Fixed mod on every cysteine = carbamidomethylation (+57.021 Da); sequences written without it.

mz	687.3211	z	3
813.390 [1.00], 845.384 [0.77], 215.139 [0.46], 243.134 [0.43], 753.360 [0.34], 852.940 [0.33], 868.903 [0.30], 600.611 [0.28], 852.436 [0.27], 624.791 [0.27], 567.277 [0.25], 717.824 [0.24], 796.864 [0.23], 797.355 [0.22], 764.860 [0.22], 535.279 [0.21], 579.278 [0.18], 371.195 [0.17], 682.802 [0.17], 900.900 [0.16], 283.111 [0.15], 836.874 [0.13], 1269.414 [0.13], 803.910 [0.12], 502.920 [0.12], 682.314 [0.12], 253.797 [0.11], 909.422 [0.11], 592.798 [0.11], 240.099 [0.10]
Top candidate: LEQPSAADDSVGM(ox)WERPR [90%]
Mods: oxidation on M13
Chemical formula: C86H134N26O31S
Calculated monoisotopic mass: 2058.9429 Da
Precursor mass error: -0.7 ppm
Explained intensity: 63%
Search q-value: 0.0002
Protein match: Nephrocystin 3-like N-terminal domain-containing protein (ASPBRDRAFT_162737, A0A1L9U5M6)
Residues: 1945-1962
Taxon: Aspergillus brasiliensis
Measured neutral mass: 2058.941 Da
Stretches of unproven order: L1-E2, S5-A6, S10-R18
Matched peaks: 567.277 -> y9^2+ | 624.791 -> y10^2+ +D | 682.314 -> y11^2+ +D | 717.824 -> y12^2+ +A | 796.864 -> y14^2+ +SA | 845.384 -> y15^2+ +P | 909.422 -> y16^2+ +Q | 243.134 -> b2 +LE | 371.195 -> b3 +Q | 535.279 -> y9-CH4SO^2+ | 592.798 -> y10-CH4SO^2+ | 764.860 -> y14-CH4SO^2+ | 813.390 -> y15-CH4SO^2+ | 836.874 -> y15-NH3^2+ | 900.900 -> y16-NH3^2+ | 215.139 -> a2

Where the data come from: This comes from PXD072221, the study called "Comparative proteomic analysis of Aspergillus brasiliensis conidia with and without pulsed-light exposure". organism=Aspergillus brasiliensis CBS 101740. Experimental condition: strain: CBS 101740; material: conidia; treatment: untreated control; dose: 0 J/cm2. Enzyme used for proteolysis: trypsin. MS used: Q Exactive HF.